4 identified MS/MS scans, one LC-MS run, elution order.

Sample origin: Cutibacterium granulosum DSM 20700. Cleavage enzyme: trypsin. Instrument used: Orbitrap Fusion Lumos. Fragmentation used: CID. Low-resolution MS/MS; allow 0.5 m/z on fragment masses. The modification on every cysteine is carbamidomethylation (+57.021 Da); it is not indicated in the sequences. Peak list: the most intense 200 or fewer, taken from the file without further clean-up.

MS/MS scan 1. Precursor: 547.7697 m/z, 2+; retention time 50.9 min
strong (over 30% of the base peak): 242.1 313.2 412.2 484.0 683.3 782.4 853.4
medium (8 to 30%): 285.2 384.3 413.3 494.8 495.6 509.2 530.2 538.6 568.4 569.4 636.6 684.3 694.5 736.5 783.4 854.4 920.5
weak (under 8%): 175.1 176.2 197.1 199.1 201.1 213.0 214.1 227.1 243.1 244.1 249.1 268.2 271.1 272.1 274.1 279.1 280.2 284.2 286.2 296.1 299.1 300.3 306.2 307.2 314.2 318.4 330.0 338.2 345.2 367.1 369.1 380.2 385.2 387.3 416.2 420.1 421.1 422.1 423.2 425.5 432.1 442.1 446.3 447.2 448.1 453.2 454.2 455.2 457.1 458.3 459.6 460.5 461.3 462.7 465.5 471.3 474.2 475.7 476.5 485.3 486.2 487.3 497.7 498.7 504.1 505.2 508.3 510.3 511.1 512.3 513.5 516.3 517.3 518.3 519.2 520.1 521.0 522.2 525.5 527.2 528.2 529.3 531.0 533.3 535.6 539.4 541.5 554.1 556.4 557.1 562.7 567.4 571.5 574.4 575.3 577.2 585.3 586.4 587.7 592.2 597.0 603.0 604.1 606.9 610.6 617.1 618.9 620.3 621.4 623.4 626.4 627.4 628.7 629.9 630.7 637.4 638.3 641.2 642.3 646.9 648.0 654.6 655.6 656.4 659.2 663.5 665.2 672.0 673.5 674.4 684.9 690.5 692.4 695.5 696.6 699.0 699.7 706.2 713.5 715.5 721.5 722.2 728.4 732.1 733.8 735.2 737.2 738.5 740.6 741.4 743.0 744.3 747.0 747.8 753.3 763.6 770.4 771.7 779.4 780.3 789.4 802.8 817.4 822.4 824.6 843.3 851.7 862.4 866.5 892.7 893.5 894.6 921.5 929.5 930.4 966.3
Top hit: GAIAVDDFMR [99%]
Calculated mass: 1093.5226 Da; Precursor mass error: +2.0 ppm; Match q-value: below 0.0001; Neutral mass: 1093.525 Da; Order not fixed by the main ion series: G1-A2
Matched peaks: 175.1 = y1 | 242.1 = b3 | 285.2 = a4 | 306.2 = y2 | 313.2 = b4 | 384.3 = a5 | 412.2 = b5 | 413.3 = b5 iso1 | 453.2 = y3 | 484.0 = y8(2+) | 509.2 = b6-H2O | 510.3 = b6-H2O iso1 | 527.2 = b6 | 538.6 = precursor-H2O(2+) | 568.4 = y4 | 642.3 = b7 | 683.3 = y5 | 684.3 = y5 iso1 | 782.4 = y6 | 783.4 = y6 iso1 | 789.4 = b8 | 853.4 = y7 | 854.4 = y7 iso1 | 920.5 = b9 | 921.5 = b9 iso1

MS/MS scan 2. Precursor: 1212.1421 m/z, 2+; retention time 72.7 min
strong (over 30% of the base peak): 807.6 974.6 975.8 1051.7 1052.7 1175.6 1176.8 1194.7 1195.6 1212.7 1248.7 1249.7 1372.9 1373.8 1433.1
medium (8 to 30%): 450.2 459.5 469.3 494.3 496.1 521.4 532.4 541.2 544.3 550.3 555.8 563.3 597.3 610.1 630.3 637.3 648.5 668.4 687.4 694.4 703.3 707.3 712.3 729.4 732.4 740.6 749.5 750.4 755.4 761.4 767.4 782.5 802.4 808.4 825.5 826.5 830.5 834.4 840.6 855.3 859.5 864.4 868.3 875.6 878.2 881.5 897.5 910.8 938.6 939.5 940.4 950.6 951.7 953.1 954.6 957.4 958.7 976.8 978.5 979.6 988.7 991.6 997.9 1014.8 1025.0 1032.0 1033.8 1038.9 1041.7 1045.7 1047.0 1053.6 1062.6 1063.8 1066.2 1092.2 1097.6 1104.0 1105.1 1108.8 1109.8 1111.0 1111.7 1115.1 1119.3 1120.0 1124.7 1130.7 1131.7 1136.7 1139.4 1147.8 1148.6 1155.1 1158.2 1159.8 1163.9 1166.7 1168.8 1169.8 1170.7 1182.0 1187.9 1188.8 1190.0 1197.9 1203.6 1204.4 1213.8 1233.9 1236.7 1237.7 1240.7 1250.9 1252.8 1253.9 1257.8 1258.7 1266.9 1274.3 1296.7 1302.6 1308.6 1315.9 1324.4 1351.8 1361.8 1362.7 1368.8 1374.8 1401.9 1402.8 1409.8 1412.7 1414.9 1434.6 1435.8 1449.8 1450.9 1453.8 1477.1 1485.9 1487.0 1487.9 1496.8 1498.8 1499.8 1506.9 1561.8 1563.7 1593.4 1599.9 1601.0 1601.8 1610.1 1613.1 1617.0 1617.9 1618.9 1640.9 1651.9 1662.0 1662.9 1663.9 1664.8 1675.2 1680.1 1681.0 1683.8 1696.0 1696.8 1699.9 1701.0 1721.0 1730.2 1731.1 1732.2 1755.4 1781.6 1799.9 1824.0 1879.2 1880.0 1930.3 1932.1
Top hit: IGAHDSLLMIGGAGGVGSMVIQLAR [90%]
Calculated mass: 2422.2825 Da; Precursor mass error: -5.3 ppm; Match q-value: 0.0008; Neutral mass: 2422.270 Da; Order not fixed by the main ion series: I1-D5, S6-L7, G12-A13, G15-V16, M19-V20, I21-R25
Matched peaks: 494.3 = b5 | 563.3 = b6-H2O | 694.4 = b7 | 807.6 = b8 | 808.4 = b8 iso1 | 830.5 = y7 | 938.6 = b9 | 939.5 = b9 iso1 | 974.6 = y9 | 1051.7 = b10 | 1052.7 = b10 iso1 | 1108.8 = b11 | 1109.8 = b11 iso1 | 1130.7 = y11 | 1131.7 = y11 iso1 | 1169.8 = y12-H2O | 1170.7 = y12-H2O iso1 | 1236.7 = b13 | 1237.7 = b13 iso1 | 1315.9 = y14 | 1372.9 = y15 | 1373.8 = y15 iso1 | 1449.8 = b16 | 1450.9 = b16 iso1 | 1485.9 = y16 | 1506.9 = b17 | 1617.0 = y17 | 1824.0 = b20

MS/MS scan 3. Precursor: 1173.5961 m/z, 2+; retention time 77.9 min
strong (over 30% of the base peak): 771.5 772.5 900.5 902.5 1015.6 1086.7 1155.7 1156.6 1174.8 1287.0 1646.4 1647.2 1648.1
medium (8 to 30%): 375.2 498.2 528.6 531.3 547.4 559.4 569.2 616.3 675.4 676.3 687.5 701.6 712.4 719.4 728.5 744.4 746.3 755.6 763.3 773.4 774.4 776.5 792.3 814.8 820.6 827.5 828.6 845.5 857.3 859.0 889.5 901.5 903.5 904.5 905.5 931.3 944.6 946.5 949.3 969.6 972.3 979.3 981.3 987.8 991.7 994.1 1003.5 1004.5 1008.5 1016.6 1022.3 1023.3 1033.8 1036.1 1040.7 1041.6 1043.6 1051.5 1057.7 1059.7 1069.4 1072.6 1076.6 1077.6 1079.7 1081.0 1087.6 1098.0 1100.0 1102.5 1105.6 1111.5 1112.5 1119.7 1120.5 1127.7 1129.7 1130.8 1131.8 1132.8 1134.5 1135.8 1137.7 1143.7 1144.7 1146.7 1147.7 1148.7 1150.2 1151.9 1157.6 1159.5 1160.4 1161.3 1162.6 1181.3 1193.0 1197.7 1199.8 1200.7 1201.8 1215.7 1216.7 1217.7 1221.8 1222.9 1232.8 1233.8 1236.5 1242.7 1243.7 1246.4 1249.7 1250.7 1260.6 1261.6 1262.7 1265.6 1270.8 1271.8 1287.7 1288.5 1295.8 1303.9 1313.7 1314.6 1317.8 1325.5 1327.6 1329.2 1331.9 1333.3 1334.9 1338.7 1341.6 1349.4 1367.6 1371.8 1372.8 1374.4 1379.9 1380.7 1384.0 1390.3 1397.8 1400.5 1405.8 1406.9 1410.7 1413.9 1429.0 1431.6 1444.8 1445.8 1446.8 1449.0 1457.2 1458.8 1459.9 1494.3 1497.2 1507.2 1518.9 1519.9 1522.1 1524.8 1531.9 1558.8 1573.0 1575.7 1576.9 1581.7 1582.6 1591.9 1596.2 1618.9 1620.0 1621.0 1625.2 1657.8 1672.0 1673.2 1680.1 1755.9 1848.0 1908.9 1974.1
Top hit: SWLLDLCSTALADEPDLASIR [90%]
Calculated mass: 2345.1573 Da; Precursor mass error: +8.7 ppm; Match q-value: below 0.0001; Neutral mass: 2345.178 Da; Order not fixed by the main ion series: S1-L6, P15-D16, L17-R21
Matched peaks: 559.4 = y5 | 728.5 = b6 | 771.5 = y7 | 772.5 = y7 iso1 | 900.5 = y8 | 901.5 = y8 iso1 | 1015.6 = y9 | 1016.6 = y9 iso1 | 1076.6 = b9 | 1086.7 = y10 | 1087.6 = y10 iso1 | 1129.7 = b10-H2O | 1130.8 = b10-H2O iso1 | 1147.7 = b10 | 1148.7 = b10 iso1 | 1199.8 = y11 | 1200.7 = y11 iso1 | 1242.7 = b11-H2O | 1243.7 = b11-H2O iso1 | 1260.6 = b11 | 1270.8 = y12 | 1271.8 = y12 iso1 | 1371.8 = y13 | 1372.8 = y13 iso1 | 1446.8 = b13 | 1458.8 = y14 | 1459.9 = y14 iso1 | 1575.7 = b14 | 1618.9 = y15

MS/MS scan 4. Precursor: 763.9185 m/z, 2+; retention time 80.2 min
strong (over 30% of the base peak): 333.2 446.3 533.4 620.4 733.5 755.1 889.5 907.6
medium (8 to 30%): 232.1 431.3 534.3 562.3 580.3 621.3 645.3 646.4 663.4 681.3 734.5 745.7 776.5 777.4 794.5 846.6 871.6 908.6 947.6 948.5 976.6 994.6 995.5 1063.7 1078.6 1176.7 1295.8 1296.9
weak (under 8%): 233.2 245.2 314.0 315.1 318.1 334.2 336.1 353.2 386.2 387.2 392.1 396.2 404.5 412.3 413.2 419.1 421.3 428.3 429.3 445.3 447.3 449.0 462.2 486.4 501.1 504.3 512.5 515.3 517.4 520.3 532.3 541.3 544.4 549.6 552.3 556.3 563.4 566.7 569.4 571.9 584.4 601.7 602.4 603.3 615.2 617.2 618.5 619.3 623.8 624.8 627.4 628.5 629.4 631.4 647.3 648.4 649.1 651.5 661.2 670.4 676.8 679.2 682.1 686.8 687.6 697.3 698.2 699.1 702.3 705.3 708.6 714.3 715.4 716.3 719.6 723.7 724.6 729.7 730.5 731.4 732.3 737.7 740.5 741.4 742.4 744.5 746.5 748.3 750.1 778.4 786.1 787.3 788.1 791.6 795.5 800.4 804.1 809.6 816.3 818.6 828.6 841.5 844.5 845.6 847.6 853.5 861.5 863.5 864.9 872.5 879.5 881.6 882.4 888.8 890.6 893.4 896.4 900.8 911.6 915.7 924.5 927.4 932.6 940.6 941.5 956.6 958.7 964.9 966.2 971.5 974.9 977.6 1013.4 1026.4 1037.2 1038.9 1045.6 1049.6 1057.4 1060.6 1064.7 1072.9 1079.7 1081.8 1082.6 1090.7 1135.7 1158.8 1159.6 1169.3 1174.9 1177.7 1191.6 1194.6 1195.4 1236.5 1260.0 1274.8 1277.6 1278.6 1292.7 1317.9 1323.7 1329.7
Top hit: SFTLMTILSSLTGR [99%]
Calculated mass: 1525.8174 Da; Precursor mass error: +3.3 ppm; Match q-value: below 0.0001; Neutral mass: 1525.822 Da; Order not fixed by the main ion series: S1-F2, T3-L4, G13-R14
Matched peaks: 232.1 = y2 | 333.2 = y3 | 431.3 = b4-H2O | 446.3 = y4 | 447.3 = y4 iso1 | 515.3 = y5-H2O | 533.4 = y5 | 534.3 = y5 iso1 | 552.3 = a5 | 562.3 = b5-H2O | 563.4 = b5-H2O iso1 | 580.3 = b5 | 602.4 = y6-H2O | 620.4 = y6 | 621.3 = y6 iso1 | 663.4 = b6-H2O | 681.3 = b6 | 715.4 = y7-H2O | 716.3 = y7-H2O iso1 | 733.5 = y7 | 734.5 = y7 iso1 | 755.1 = precursor-H2O(2+) | 776.5 = b7-H2O | 777.4 = b7-H2O iso1 | 794.5 = b7 | 795.5 = b7 iso1 | 828.6 = y8-H2O | 846.6 = y8 | 847.6 = y8 iso1 | 889.5 = b8-H2O | 890.6 = b8-H2O iso1 | 907.6 = b8 | 908.6 = b8 iso1 | 947.6 = y9 | 948.5 = y9 iso1 | 976.6 = b9-H2O | 977.6 = b9-H2O iso1 | 994.6 = b9 | 995.5 = b9 iso1 | 1060.6 = y10-H2O | 1063.7 = b10-H2O | 1064.7 = b10-H2O iso1 | 1078.6 = y10 | 1079.7 = y10 iso1 | 1176.7 = b11-H2O | 1177.7 = b11-H2O iso1 | 1194.6 = b11 | 1195.4 = b11 iso1 | 1277.6 = b12-H2O | 1278.6 = b12-H2O iso1 | 1292.7 = y12 | 1295.8 = b12 | 1296.9 = b12 iso1